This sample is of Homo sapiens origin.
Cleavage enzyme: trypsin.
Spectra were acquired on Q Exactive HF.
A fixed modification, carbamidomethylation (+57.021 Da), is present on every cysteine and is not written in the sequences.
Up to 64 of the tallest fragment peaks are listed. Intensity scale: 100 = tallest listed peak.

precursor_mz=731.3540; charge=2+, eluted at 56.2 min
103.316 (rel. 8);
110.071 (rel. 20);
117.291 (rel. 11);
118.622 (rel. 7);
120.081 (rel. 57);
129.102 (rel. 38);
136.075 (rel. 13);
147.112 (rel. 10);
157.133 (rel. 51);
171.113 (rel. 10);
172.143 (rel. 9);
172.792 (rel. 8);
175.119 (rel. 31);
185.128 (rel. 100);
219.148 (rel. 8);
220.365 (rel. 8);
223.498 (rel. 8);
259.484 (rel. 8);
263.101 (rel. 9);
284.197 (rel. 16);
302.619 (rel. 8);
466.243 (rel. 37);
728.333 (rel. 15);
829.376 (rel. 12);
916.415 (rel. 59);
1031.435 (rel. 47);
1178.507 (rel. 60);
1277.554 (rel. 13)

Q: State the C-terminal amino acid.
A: Arginine [R].

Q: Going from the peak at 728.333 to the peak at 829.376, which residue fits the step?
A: The difference is 101.043, which corresponds to threonine (T), residue mass 101.048.

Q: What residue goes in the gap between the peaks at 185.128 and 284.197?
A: The residue matching the gap of 99.069 is valine (V), residue mass 99.068.

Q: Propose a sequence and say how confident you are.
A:
1. ALVFDSTFDQYR, probability 99%

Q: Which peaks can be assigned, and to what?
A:
175.12 → y1
466.24 → y3
728.33 → y5
829.38 → y6
916.42 → y7
1031.44 → y8
1178.51 → y9
1277.55 → y10
185.13 → b2
284.20 → b3
157.13 → a2
263.10 → FD internal
120.08 → immonium F
136.08 → immonium Y

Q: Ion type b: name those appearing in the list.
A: b2 and b3.